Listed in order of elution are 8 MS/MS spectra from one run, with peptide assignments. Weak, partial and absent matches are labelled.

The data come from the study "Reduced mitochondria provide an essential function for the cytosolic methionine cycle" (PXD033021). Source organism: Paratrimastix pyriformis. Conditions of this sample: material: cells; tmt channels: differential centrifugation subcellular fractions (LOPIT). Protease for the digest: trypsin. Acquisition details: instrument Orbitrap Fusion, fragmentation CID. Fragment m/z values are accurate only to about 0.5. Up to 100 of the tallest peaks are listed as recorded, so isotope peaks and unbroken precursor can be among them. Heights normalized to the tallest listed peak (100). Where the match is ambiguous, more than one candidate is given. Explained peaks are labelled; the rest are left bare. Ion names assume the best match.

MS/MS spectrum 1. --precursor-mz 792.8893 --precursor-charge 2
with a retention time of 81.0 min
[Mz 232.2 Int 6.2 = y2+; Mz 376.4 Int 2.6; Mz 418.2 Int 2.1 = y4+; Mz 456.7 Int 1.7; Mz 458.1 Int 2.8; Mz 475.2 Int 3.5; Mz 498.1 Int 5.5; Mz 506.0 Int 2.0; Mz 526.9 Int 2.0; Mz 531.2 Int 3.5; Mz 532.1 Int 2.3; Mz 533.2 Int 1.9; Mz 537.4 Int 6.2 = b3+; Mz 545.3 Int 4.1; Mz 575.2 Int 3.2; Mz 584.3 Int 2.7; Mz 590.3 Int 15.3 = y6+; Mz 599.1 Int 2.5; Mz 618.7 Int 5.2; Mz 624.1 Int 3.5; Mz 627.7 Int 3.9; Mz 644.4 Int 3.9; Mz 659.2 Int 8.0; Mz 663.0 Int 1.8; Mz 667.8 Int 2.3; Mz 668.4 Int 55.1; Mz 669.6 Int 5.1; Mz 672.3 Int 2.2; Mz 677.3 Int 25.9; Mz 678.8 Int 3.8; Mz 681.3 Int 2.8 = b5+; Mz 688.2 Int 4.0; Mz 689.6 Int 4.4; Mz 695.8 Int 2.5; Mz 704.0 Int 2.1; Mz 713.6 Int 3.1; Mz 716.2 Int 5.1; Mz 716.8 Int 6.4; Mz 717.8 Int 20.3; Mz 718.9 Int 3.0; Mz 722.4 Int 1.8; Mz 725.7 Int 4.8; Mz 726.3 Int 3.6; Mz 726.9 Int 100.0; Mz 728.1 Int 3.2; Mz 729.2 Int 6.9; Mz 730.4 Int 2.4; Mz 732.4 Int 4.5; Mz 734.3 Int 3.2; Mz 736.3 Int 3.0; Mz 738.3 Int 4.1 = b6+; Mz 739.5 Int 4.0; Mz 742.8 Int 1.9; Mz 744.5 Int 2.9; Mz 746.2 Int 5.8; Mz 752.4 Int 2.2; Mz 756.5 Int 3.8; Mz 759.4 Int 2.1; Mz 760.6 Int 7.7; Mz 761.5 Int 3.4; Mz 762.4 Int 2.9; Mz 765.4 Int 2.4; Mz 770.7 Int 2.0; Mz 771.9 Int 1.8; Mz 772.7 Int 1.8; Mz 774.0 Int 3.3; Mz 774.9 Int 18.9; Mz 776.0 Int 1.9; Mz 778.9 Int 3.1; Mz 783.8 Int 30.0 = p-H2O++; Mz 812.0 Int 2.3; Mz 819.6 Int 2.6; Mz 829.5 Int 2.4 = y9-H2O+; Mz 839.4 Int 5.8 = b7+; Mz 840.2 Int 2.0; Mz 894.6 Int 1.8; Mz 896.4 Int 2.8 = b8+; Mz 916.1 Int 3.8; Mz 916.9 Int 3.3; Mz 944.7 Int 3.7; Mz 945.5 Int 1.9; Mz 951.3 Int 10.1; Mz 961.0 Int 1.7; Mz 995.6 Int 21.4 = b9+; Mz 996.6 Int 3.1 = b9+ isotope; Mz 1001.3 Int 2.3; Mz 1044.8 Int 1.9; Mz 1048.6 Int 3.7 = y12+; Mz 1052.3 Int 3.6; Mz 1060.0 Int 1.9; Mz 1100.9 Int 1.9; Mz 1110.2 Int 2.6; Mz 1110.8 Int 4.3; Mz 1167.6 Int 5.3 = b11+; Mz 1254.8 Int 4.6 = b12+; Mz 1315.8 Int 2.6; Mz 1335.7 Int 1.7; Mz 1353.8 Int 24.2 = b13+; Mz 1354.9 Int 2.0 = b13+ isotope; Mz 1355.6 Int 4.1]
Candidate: [+229.1629]-GSYSGGTGVGDSVVN (confidence 99%)
Cleavages seen: 9 of 14
Taxon: Paratrimastix pyriformis
Precursor neutral mass: 1583.764 Da
Specificity: one end was not made by the enzyme

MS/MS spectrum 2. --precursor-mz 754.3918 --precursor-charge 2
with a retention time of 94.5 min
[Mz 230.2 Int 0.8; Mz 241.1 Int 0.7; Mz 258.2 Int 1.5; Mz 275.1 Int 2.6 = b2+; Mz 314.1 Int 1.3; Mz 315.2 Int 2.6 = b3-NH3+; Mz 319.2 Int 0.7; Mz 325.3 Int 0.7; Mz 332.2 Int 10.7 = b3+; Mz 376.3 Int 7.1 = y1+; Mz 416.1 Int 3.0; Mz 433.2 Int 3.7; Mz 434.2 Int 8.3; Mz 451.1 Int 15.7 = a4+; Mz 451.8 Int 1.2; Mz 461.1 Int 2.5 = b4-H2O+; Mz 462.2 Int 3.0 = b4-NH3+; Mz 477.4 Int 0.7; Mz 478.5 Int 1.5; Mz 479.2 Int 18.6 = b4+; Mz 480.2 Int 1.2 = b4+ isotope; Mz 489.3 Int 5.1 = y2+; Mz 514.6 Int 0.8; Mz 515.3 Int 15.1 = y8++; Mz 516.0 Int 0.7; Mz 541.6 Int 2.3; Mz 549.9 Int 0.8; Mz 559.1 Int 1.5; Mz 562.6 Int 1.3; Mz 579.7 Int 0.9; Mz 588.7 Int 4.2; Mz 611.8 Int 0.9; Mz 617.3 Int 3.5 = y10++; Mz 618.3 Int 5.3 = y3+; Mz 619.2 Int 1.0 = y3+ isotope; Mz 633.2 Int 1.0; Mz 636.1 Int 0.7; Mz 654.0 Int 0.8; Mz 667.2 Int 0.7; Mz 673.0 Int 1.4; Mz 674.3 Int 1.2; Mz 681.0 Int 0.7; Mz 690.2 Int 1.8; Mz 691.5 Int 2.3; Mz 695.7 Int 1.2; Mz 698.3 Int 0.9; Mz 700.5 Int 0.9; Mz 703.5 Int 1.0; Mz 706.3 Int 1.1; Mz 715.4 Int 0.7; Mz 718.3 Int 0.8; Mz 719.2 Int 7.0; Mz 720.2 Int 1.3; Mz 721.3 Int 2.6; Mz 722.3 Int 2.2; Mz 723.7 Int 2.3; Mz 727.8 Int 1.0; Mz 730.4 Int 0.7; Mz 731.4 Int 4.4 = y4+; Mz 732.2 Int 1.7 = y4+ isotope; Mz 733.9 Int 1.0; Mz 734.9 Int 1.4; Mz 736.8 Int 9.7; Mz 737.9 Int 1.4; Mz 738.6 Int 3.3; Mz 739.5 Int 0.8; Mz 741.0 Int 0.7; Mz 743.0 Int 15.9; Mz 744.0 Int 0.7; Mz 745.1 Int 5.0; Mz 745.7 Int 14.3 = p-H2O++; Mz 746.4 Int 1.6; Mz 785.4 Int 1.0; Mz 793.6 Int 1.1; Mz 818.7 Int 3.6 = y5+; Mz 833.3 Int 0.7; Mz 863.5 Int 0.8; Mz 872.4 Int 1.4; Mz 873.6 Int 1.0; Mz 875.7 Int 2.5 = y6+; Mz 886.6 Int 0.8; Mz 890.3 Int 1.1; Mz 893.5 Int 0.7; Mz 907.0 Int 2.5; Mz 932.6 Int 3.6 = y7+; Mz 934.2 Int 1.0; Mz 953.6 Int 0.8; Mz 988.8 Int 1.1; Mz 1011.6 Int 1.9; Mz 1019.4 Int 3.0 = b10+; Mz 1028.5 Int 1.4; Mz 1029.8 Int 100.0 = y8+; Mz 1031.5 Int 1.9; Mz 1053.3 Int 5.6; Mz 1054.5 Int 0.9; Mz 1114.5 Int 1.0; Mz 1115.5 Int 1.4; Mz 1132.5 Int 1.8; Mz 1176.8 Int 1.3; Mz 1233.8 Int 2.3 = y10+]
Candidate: C[+57.0215]NGFPGGSIELK[+229.1629] (confidence 99%)
Cleavages seen: 10 of 11
Precursor neutral mass: 1506.769 Da

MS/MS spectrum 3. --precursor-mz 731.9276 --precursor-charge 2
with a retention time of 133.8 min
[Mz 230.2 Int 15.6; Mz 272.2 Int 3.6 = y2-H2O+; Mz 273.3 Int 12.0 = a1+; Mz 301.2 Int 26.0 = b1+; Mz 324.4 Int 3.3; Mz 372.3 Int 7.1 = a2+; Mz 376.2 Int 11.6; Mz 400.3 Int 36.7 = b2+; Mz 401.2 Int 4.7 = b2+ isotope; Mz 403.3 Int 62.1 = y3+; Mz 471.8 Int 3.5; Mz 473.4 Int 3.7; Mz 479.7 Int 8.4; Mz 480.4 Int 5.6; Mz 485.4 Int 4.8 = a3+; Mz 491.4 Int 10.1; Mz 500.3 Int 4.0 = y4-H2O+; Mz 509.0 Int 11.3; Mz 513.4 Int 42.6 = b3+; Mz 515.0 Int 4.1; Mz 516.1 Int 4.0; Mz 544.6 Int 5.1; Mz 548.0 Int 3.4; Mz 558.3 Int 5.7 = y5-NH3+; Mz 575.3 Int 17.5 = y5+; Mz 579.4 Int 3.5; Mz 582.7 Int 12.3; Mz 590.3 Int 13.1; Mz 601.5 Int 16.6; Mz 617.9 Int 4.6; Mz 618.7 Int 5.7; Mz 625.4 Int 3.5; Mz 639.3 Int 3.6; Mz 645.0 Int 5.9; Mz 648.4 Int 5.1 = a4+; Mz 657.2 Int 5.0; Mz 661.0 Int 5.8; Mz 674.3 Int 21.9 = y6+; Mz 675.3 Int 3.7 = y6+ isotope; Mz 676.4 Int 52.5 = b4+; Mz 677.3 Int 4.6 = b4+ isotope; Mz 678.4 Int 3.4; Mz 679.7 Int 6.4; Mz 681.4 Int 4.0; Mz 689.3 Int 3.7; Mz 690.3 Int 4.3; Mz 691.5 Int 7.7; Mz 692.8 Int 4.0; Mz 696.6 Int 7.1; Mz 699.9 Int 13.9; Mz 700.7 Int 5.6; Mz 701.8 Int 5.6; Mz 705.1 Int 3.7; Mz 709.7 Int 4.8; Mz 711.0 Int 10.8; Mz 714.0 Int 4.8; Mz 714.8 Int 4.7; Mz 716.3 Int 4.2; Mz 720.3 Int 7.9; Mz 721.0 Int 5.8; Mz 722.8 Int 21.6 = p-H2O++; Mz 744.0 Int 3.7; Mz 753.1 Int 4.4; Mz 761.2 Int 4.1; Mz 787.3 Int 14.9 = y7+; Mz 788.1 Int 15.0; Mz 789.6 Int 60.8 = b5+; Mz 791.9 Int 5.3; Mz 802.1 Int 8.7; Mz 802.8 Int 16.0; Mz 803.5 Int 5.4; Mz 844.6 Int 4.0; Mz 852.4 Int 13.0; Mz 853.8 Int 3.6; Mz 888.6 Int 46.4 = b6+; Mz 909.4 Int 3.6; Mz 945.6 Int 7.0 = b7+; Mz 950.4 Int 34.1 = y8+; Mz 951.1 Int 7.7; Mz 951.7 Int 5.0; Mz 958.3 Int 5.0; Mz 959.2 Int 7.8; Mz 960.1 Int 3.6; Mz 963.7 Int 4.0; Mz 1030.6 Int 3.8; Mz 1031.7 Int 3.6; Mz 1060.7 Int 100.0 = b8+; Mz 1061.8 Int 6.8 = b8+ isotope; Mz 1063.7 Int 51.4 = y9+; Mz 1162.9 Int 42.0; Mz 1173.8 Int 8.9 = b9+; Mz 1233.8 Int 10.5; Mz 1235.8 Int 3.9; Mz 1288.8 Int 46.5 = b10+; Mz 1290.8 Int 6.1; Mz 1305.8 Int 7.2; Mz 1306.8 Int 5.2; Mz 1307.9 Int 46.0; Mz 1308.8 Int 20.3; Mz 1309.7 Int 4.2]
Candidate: [+229.1629]-AVLYLVGDLDR (confidence 99%)
Cleavages seen: 10 of 10
Taxon: Paratrimastix pyriformis
Precursor neutral mass: 1461.841 Da
Specificity: one end was not made by the enzyme

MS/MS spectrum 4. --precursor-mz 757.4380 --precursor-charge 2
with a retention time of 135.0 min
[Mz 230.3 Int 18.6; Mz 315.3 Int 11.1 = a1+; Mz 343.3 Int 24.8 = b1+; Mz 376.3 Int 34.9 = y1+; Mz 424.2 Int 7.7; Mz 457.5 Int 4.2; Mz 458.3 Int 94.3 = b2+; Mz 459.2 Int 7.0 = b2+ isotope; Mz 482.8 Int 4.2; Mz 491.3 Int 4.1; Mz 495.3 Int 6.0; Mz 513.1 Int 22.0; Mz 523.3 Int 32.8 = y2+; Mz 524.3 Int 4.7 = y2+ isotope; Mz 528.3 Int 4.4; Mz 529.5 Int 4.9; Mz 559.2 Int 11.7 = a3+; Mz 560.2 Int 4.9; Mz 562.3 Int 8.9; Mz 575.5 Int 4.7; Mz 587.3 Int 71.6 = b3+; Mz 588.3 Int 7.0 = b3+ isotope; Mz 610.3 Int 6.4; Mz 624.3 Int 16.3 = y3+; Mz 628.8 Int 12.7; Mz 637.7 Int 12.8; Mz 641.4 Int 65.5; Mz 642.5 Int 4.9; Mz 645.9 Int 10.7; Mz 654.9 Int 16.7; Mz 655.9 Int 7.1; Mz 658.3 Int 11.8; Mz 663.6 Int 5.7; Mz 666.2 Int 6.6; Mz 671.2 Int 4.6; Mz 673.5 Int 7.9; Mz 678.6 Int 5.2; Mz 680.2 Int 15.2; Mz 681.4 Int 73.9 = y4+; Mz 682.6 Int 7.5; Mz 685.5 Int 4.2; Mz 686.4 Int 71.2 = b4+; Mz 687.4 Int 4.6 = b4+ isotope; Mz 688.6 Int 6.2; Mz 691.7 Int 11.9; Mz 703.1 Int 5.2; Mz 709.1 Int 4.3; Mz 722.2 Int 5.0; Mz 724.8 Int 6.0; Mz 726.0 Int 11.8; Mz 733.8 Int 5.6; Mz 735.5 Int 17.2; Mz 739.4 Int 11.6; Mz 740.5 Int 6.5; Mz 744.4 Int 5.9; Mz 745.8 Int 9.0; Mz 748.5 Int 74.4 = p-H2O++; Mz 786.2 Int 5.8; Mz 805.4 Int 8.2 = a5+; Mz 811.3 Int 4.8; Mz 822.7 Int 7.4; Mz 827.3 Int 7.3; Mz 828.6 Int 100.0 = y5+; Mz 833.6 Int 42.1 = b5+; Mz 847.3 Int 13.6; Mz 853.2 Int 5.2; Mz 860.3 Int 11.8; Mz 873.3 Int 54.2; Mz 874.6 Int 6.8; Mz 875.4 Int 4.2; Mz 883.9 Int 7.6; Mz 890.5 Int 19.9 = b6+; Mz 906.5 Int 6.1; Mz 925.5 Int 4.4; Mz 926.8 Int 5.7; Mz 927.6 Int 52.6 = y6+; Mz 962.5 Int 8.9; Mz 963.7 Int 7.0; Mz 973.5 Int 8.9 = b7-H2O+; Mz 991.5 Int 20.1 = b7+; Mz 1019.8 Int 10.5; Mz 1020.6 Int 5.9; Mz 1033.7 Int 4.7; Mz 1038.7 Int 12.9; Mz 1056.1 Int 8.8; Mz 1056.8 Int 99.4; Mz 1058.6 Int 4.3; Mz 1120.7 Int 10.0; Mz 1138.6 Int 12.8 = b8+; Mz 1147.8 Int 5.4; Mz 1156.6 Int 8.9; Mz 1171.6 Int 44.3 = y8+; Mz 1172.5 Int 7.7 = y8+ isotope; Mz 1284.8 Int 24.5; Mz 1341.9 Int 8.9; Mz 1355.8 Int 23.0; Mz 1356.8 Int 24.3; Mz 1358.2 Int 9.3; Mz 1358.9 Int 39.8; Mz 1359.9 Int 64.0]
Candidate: [+229.1629]-LDQ[+0.9840]VFGTFK[+229.1629] (confidence 99%)
Cleavages seen: 8 of 8
Taxon: Paratrimastix pyriformis
Precursor neutral mass: 1512.861 Da

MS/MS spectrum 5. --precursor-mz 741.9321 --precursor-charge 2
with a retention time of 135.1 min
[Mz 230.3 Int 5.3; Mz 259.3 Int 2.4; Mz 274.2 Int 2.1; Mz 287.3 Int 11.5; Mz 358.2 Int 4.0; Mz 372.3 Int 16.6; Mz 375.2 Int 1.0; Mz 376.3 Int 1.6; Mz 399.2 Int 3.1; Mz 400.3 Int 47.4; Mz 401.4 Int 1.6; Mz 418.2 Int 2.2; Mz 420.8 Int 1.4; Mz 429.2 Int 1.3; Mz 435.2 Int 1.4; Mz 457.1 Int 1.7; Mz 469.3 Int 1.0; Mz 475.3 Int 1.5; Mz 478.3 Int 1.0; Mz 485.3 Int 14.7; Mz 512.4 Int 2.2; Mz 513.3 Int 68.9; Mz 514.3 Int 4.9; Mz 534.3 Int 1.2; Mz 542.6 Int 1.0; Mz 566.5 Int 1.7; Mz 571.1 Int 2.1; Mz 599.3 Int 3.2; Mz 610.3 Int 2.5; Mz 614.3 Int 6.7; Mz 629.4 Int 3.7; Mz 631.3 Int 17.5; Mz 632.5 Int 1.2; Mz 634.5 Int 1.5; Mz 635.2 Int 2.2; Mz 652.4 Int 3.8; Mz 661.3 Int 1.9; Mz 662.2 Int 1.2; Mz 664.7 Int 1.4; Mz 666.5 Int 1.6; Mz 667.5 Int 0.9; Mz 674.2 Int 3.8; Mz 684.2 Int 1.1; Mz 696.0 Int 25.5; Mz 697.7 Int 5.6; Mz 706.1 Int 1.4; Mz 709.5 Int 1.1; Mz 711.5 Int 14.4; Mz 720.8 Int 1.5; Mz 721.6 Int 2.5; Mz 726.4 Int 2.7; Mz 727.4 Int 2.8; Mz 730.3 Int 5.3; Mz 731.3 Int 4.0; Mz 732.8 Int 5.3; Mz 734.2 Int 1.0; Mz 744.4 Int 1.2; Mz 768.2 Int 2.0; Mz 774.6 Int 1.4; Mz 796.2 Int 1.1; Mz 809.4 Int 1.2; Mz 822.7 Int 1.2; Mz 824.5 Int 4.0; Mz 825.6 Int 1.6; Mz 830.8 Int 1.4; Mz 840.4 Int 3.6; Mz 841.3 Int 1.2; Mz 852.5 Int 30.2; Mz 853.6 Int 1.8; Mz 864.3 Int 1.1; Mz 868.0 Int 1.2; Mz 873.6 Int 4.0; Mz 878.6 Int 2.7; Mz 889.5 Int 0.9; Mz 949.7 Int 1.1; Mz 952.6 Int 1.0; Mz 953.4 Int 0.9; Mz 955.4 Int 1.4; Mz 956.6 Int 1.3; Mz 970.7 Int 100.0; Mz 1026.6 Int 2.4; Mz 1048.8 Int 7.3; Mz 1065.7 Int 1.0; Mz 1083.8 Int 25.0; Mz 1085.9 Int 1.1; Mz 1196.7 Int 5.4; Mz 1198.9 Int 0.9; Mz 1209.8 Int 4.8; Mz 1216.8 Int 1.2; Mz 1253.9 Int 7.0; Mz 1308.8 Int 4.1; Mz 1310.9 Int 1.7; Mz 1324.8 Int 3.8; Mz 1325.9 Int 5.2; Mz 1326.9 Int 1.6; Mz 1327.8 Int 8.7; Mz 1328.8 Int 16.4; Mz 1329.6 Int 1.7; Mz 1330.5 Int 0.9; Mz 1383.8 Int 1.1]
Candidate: no confident match
Precursor neutral mass: 1481.850 Da

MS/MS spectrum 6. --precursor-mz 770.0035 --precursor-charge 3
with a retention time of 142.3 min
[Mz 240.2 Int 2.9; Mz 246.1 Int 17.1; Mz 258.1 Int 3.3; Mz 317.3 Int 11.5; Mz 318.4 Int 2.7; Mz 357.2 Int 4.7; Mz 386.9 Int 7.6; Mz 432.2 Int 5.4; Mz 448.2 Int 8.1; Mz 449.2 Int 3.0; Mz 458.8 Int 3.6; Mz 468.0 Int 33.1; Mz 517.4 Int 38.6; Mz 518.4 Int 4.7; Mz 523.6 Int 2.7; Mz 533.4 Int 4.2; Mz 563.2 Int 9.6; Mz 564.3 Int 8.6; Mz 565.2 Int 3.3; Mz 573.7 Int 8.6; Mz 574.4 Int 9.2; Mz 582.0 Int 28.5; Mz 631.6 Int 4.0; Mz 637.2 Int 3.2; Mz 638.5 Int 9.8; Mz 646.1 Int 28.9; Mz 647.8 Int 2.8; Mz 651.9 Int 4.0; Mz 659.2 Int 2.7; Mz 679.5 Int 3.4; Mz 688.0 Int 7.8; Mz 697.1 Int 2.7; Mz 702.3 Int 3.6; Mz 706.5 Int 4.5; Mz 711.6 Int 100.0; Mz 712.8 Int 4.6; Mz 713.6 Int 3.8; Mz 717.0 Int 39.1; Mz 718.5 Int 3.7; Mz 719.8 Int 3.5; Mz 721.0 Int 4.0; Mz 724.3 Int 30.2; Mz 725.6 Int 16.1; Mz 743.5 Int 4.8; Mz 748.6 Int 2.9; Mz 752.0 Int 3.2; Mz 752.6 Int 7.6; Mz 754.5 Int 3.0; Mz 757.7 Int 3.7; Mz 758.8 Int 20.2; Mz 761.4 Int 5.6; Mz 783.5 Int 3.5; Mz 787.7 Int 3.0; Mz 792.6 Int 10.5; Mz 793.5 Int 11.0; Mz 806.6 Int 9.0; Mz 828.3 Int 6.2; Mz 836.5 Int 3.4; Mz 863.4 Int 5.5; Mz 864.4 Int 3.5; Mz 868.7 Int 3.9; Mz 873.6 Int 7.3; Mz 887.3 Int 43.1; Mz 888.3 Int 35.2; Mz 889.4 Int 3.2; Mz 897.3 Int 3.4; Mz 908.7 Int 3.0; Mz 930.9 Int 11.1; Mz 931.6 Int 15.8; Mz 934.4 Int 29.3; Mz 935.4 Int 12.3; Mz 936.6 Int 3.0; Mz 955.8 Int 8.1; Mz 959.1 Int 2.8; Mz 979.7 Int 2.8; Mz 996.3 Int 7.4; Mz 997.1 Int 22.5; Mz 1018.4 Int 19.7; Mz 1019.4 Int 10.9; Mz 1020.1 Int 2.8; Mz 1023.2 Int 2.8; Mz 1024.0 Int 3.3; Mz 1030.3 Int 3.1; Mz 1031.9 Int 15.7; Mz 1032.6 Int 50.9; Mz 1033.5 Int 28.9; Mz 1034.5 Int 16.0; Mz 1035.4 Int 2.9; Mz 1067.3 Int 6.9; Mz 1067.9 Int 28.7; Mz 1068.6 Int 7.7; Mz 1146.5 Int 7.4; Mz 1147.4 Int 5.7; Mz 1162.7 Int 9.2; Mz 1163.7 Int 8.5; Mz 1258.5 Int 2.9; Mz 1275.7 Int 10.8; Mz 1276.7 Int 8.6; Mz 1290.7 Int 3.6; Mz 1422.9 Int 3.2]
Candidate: not identified
Precursor neutral mass: 2306.989 Da

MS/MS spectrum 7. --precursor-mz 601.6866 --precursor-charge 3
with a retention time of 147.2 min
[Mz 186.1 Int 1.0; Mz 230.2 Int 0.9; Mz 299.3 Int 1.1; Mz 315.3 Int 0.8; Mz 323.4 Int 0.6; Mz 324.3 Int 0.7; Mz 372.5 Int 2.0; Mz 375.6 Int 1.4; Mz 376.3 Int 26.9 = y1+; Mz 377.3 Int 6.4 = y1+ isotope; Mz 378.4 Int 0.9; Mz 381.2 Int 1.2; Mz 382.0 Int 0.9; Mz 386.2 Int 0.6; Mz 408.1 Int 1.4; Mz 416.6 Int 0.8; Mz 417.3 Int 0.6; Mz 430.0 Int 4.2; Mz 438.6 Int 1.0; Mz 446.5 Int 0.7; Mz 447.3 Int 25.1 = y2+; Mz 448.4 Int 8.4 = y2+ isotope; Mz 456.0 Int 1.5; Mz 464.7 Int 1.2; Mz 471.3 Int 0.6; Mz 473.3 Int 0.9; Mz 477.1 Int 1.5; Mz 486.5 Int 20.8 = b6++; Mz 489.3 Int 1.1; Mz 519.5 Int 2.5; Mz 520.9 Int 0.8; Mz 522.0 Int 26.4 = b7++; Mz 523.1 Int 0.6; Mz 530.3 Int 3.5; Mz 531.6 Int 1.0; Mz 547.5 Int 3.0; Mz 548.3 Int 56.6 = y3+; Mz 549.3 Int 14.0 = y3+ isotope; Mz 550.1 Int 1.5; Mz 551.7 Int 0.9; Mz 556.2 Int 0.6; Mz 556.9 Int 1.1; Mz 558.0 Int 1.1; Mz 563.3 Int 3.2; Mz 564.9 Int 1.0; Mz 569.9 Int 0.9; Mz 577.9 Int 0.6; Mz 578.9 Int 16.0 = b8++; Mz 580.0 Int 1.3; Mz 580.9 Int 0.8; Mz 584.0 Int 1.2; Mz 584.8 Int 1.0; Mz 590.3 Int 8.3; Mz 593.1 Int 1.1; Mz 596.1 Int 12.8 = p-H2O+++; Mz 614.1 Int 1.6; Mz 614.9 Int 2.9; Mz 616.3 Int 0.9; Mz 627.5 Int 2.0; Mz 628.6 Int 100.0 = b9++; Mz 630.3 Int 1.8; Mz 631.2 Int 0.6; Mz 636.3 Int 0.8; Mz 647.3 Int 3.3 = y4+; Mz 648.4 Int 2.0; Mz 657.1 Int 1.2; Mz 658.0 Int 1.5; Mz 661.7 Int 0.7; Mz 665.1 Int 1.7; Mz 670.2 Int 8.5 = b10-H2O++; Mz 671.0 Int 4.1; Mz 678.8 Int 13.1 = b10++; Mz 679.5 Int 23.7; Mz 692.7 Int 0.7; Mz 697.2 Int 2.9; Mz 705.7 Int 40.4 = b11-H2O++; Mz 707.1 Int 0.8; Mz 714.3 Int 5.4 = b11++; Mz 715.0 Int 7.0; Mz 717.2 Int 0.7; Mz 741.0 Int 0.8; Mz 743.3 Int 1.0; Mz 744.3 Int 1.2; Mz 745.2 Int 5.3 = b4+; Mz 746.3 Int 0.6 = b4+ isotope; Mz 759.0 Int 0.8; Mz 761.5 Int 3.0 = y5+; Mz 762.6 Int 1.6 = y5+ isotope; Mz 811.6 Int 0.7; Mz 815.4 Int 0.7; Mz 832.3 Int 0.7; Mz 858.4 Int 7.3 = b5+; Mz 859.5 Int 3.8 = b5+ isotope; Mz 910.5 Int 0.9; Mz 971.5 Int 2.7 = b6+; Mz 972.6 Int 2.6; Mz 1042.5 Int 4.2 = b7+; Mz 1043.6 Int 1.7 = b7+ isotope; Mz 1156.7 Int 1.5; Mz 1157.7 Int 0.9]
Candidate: [+229.1629]-AWEQ[+0.9840]ILANVTAK[+229.1629] (confidence 90%)
Cleavages seen: 8 of 11
Taxon: Paratrimastix pyriformis
Precursor neutral mass: 1802.038 Da

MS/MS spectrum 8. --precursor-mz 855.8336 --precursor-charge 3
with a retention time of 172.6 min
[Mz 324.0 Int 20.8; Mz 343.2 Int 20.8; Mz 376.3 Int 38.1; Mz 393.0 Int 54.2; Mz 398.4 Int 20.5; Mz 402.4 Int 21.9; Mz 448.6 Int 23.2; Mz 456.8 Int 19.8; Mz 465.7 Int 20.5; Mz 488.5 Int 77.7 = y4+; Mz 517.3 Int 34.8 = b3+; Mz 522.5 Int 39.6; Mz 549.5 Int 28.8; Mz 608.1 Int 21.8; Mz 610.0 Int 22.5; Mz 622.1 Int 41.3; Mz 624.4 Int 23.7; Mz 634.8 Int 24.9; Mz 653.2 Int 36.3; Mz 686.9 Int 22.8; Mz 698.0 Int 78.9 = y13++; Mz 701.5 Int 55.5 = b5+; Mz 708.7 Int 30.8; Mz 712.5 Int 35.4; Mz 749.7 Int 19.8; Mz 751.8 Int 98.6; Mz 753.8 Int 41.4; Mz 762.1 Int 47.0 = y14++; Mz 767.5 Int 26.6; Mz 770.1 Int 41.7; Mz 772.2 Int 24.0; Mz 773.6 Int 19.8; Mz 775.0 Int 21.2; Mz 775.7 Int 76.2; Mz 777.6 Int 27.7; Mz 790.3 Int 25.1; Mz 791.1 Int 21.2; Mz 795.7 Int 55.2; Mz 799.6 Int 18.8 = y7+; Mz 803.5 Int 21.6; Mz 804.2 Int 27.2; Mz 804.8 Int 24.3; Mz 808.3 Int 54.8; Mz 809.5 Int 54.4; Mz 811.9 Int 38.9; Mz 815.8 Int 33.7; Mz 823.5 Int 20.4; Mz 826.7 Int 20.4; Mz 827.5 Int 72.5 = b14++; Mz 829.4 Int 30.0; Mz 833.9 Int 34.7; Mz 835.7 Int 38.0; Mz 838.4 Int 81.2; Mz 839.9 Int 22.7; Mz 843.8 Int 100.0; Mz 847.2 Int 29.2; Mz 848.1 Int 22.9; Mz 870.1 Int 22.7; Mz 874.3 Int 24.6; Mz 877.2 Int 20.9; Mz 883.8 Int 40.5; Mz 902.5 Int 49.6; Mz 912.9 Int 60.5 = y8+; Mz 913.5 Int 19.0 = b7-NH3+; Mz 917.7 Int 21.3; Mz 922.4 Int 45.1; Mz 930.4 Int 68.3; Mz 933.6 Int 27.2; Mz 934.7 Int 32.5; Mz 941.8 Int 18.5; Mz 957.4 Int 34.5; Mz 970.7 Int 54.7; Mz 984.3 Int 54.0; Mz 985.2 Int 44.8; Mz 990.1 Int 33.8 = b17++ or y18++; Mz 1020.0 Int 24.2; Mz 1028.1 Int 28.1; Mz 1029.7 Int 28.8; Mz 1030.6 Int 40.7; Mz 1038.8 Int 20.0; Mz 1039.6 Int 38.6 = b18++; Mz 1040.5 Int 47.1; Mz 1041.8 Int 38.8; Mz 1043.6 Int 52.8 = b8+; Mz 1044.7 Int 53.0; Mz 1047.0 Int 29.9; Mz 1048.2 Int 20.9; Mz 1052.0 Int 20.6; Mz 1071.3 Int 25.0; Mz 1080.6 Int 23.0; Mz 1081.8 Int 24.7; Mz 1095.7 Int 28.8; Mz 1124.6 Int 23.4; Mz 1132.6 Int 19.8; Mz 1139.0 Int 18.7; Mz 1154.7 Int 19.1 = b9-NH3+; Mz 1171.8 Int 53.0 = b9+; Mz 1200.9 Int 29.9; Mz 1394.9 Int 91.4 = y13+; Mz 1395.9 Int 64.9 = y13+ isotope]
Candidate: [+229.1629]-ESAALTQLQPADAQLVIVSLLR (confidence 90%)
Cleavages seen: 7 of 21
Taxon: Paratrimastix pyriformis
Precursor neutral mass: 2564.479 Da
Specificity: one end was not made by the enzyme